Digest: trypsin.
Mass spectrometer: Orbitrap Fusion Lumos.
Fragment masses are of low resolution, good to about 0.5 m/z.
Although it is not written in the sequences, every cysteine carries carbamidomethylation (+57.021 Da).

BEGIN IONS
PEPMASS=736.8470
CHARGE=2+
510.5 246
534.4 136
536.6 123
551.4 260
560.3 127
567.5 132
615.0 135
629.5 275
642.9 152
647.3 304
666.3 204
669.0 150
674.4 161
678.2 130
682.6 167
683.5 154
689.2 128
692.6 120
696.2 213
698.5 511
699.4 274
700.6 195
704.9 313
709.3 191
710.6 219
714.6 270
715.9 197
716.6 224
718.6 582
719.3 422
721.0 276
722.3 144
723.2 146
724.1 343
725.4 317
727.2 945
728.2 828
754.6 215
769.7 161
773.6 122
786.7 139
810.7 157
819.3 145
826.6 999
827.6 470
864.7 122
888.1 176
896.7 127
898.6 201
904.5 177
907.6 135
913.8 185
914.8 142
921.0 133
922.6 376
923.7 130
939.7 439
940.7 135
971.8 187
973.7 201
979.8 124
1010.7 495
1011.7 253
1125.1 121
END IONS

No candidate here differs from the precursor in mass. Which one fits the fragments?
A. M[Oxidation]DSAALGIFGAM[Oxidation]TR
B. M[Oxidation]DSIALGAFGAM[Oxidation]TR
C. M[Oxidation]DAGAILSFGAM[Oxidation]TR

B

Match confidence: 99%
Explained peaks: y8 = 826.6; y6 = 698.5; y10 = 1010.7; y8 iso1 = 827.6; y9 = 939.7; b9 = 922.6; b6-H2O = 629.5; y6 iso1 = 699.4; y5 = 551.4; y10 iso1 = 1011.7; y7 = 769.7; b5 = 534.4; y9 iso1 = 940.7; b9 iso1 = 923.7